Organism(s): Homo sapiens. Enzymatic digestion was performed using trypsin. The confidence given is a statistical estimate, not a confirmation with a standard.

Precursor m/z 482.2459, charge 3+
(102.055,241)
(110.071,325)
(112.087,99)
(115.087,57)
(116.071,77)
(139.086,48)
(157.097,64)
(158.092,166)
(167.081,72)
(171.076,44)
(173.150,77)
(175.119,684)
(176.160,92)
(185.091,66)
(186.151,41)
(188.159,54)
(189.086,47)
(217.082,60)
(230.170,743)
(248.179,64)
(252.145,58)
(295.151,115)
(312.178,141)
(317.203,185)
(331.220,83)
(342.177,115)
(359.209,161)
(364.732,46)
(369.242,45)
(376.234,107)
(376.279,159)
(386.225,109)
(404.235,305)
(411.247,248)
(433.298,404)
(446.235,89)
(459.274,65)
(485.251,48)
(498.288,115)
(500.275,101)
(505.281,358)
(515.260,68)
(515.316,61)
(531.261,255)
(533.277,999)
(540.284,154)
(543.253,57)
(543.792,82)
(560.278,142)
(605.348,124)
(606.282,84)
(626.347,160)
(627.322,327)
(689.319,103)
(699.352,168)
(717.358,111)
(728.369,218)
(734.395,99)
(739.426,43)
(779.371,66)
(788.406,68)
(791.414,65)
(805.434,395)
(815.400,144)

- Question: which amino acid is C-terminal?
  Arginine, written R.

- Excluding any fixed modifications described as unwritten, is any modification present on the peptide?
  Yes, a TMT 6/10/11-plex tag on the N-terminus.

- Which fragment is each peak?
  y1 at 175.119 | y2 at 312.178 | y3 at 411.247 | y4 at 540.284 | y5 at 627.322 | y6 at 728.369 | y7 at 815.400 | b1 at 317.203 | b2 at 404.235 | b3 at 533.277 | b5 at 717.358 | y1-NH3 at 158.092 | y2-NH3 at 295.151 | b2-H2O at 386.225 | b5-H2O at 699.352 | a3 at 505.281 | internal-PS-CO at 157.097 | internal-PS-H2O at 167.081 | internal-ST-H2O at 171.076 | internal-PS at 185.091 | internal-ST at 189.086 | internal-SE at 217.082 | immonium E at 102.055 | immonium H at 110.071 | immonium R-NH3 at 112.087 | whole tag at 230.170

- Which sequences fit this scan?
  {"[+229.1629]-SSEPSTSEVHR": 0.99}

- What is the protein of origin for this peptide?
  Isoform 3 of Tyrosine-protein kinase Fer (FER, P16591-3), residues 31 to 41.

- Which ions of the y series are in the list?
  y1, y2, y3, y4, y5, y6 and y7.